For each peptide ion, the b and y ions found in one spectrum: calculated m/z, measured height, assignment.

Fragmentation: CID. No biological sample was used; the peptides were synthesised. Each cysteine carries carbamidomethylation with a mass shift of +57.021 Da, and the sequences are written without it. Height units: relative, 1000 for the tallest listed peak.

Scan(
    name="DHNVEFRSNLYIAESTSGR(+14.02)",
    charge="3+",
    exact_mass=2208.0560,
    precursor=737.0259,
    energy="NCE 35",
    ions={246.156: (50, "y2"), 253.093: (170, "b2"), 298.127: (20, "b5++"), 325.659: (20, "y6++"), 333.188: (100, "y3"), 361.177: (20, "y7++"), 367.136: (60, "b3"), 417.719: (40, "y8++"), 434.236: (150, "y4"), 449.712: (30, "b7++"), 466.204: (100, "b4"), 493.228: (60, "b8++"), 499.251: (20, "y9++"), 521.268: (350, "y5"), 550.249: (160, "b9++"), 555.793: (70, "y10++"), 595.247: (100, "b5"), 606.791: (560, "b10++"), 612.815: (60, "y11++"), 650.310: (490, "y6"), 656.331: (60, "y12++"), 688.323: (800, "b11++"), 721.348: (1000, "y7"), 742.315: (20, "b6"), 744.865: (330, "b12++"), 780.384: (520, "b13++"), 807.915: (150, "y14++"), 834.432: (460, "y8"), 844.905: (200, "b14++"), 872.437: (440, "y15++"), 888.421: (110, "b15++"), 898.417: (80, "b7"), 921.971: (410, "y16++"), 938.945: (110, "b16++"), 978.992: (970, "y17++"), 982.461: (70, "b17++"), 985.449: (20, "b8"), 997.495: (240, "y9"), 1010.972: (60, "b18++"), 1047.522: (30, "y18++"), 1099.492: (30, "b9"), 1110.579: (30, "y10"), 1212.576: (80, "b10"), 1311.654: (10, "y12"), 1375.639: (60, "b11")}
)

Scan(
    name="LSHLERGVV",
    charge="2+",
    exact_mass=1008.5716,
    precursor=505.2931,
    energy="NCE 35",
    ions={338.182: (80, "b3"), 368.709: (20, "b6++"), 397.219: (50, "b7++"), 405.235: (1000, "y7++"), 430.277: (40, "y4"), 446.754: (540, "b8++"), 448.751: (190, "y8++"), 451.266: (50, "b4"), 559.320: (160, "y5"), 580.309: (10, "b5"), 672.404: (210, "y6"), 736.410: (10, "b6"), 793.432: (20, "b7"), 809.463: (30, "y7"), 892.500: (30, "b8")}
)

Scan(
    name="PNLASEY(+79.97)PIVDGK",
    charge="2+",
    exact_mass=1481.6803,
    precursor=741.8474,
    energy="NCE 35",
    ions={212.103: (50, "b2"), 319.161: (170, "y3"), 325.187: (210, "b3"), 396.224: (210, "b4"), 418.230: (80, "y4"), 483.256: (70, "b5"), 531.314: (20, "y5"), 544.239: (30, "y9++"), 579.758: (20, "y10++"), 612.299: (110, "b6"), 628.366: (400, "y6"), 636.300: (70, "y11++"), 693.321: (80, "y12++"), 855.328: (160, "b7"), 871.396: (290, "y7"), 1000.439: (120, "y8"), 1065.465: (100, "b9"), 1087.471: (1000, "y9"), 1158.508: (480, "y10"), 1164.534: (190, "b10"), 1271.592: (180, "y11"), 1279.561: (230, "b11"), 1336.582: (40, "b12"), 1385.635: (20, "y12")}
)

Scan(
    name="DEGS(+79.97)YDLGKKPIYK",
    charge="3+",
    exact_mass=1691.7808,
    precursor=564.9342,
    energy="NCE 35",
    ions={245.077: (390, "b2"), 302.098: (30, "b3"), 310.176: (20, "y2"), 324.708: (10, "y5++"), 388.755: (10, "y6++"), 417.266: (50, "y7++"), 469.097: (10, "b4"), 473.808: (480, "y8++"), 520.313: (930, "y4"), 523.197: (20, "b9++"), 531.321: (50, "y9++"), 587.245: (20, "b10++"), 612.853: (150, "y10++"), 648.408: (40, "y5"), 692.313: (10, "b12++"), 696.352: (110, "y11++"), 724.863: (1000, "y12++"), 747.187: (60, "b6"), 773.845: (40, "b13++"), 789.384: (10, "y13++"), 946.608: (10, "y8")}
)

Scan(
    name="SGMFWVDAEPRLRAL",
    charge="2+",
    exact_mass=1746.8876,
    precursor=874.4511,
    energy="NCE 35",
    ions={276.101: (30, "b3"), 359.240: (20, "y3"), 423.170: (40, "b4"), 427.764: (10, "y7++"), 463.283: (560, "y8++"), 472.324: (60, "y4"), 520.796: (40, "y9++"), 570.330: (40, "y10++"), 609.249: (160, "b5"), 628.425: (30, "y5"), 638.793: (20, "b11++"), 663.370: (90, "y11++"), 695.335: (20, "b12++"), 708.317: (470, "b6"), 725.478: (1000, "y6"), 736.904: (100, "y12++"), 773.385: (310, "b13++"), 802.424: (70, "y13++"), 808.904: (170, "b14++"), 823.344: (150, "b7"), 830.935: (80, "y14++"), 854.521: (50, "y7"), 894.381: (30, "b8"), 925.558: (690, "y8"), 1023.424: (360, "b9"), 1040.585: (90, "y9"), 1120.477: (10, "b10"), 1139.653: (40, "y10"), 1276.578: (40, "b11"), 1325.732: (20, "y11"), 1389.662: (10, "b12")}
)

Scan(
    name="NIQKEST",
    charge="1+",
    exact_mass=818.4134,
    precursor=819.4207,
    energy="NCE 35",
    ions={356.193: (270, "b3"), 464.235: (260, "y4"), 484.288: (210, "b4"), 592.294: (280, "y5"), 613.330: (1000, "b5"), 700.362: (860, "b6"), 705.378: (60, "y6")}
)

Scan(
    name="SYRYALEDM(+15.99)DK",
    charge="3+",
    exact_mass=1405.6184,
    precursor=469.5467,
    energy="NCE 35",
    ions={251.103: (30, "b2"), 262.140: (40, "y2"), 321.156: (220, "b5++"), 327.126: (100, "y5++"), 377.698: (550, "b6++"), 383.668: (350, "y6++"), 407.204: (50, "b3"), 409.175: (40, "y3"), 419.187: (40, "y7++"), 442.219: (280, "b7++"), 499.733: (30, "b8++"), 524.202: (530, "y4"), 570.267: (80, "b4"), 573.250: (40, "b9++"), 578.769: (340, "y9++"), 630.764: (30, "b10++"), 641.304: (360, "b5"), 653.245: (1000, "y5"), 660.300: (50, "y10++"), 754.388: (170, "b6"), 766.329: (220, "y6"), 883.431: (10, "b7")}
)

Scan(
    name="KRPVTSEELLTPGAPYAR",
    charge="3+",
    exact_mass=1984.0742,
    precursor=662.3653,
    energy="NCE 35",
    ions={241.166: (20, "b4++"), 246.156: (20, "y2"), 285.203: (20, "b2"), 289.158: (30, "y5++"), 366.195: (200, "y7++"), 382.256: (20, "b3"), 399.727: (20, "b7++"), 416.719: (150, "y8++"), 464.248: (60, "b8++"), 473.261: (30, "y9++"), 481.325: (30, "b4"), 506.272: (150, "y4"), 520.790: (170, "b9++"), 529.803: (40, "y10++"), 577.309: (640, "y5"), 582.372: (70, "b5"), 594.325: (50, "y11++"), 627.856: (1000, "b11++"), 634.331: (330, "y6"), 669.404: (20, "b6"), 676.383: (100, "b12++"), 702.362: (30, "y13++"), 704.893: (50, "b13++"), 731.383: (1000, "y7"), 740.412: (140, "b14++"), 752.886: (30, "y14++"), 798.447: (50, "b7"), 802.420: (30, "y15++"), 832.431: (350, "y8"), 850.946: (40, "y16++"), 870.470: (70, "b16++"), 905.989: (50, "b17++"), 927.489: (50, "b8"), 928.997: (200, "y17++"), 945.515: (70, "y9"), 1040.573: (60, "b9"), 1058.599: (20, "y10"), 1153.658: (50, "b10"), 1254.705: (50, "b11")}
)

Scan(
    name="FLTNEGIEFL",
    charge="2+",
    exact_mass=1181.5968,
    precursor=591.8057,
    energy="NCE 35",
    ions={261.160: (118, "b2"), 279.170: (565, "y2"), 362.207: (106, "b3"), 408.213: (294, "y3"), 476.250: (153, "b4"), 521.297: (141, "y4"), 578.318: (400, "y5"), 605.293: (306, "b5"), 662.314: (94, "b6"), 707.361: (59, "y6"), 775.398: (682, "b7"), 821.404: (212, "y7"), 904.441: (1000, "b8"), 1035.536: (82, "y9"), 1051.510: (494, "b9")}
)